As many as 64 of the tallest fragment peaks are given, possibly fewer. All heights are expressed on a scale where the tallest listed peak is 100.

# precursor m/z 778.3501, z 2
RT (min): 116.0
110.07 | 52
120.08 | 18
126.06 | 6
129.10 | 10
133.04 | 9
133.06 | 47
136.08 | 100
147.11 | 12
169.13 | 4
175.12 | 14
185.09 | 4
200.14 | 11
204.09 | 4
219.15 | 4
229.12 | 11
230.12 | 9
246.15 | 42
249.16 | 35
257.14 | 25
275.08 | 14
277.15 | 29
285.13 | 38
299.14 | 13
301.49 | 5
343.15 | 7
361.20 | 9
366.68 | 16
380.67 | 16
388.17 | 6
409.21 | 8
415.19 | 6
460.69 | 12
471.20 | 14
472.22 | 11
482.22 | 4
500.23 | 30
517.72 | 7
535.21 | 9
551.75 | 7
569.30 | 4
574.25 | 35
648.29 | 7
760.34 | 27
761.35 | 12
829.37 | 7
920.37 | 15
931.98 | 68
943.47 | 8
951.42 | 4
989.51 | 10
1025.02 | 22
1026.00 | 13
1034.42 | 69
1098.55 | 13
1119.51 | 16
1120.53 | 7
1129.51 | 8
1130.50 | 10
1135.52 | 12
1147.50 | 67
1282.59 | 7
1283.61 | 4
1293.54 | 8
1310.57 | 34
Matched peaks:
| m/z | ion |
|---|---|
| 133.06 | y1 +N |
| 246.15 | y2 +L |
| 409.21 | y3 +Y |
| 285.13 | b2 +HF |
| 500.23 | b4 +TN |
| 760.34 | b6 +PY |
| 380.67 | b6^2 |
| 920.37 | b7 +C[Carbamidomethyl] |
| 460.69 | b7^2 |
| 1034.42 | b8 +N |
| 1147.50 | b9 +I |
| 574.25 | b9^2 |
| 1310.57 | b10 +Y |
| 229.12 | y2-NH3 |
| 482.22 | b4-H2O |
| 1293.54 | b10-NH3 |
| 257.14 | a2 |
| 1119.51 | a9 |
| 249.16 | int(IY-CO) |
| 275.08 | int(C[Carbamidomethyl]N) |
| 277.15 | int(IY) |
| 388.17 | int(C[Carbamidomethyl]NI) |
| 110.07 | imm(H) |
| 120.08 | imm(F) |
| 133.04 | imm(C(cam)) |
| 136.08 | imm(Y) |
Ranked matches: {"HFTNPYC[Carbamidomethyl]NIYLN": "99%"}
Mods: carbamidomethylation on C7
Chemical formula: C71H98N18O20S
Calculated mass: 1554.6925 Da
Bond coverage: 8 of 11
Observed mass: 1554.686 Da
Termini: one end was not made by the enzyme
Order not fixed by the main ion series: H1-F2, T3-N4, P5-Y6

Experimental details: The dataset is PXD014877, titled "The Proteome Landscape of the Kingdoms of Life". Automated in-StageTip (PreOmics iST) lysis, reduction and alkylation at 95 °C, trypsin/LysC digestion; eukaryotic peptides fractionated into 8 high-pH reversed-phase fractions; nanoLC on uPAC micropillar columns, label-free DDA on Q Exactive HF-X. Conditions of this sample: organism: Gallus gallus; fraction: high-pH fraction 7. Peptides were produced with trypsin as the protease. Fragmentation was done with HCD.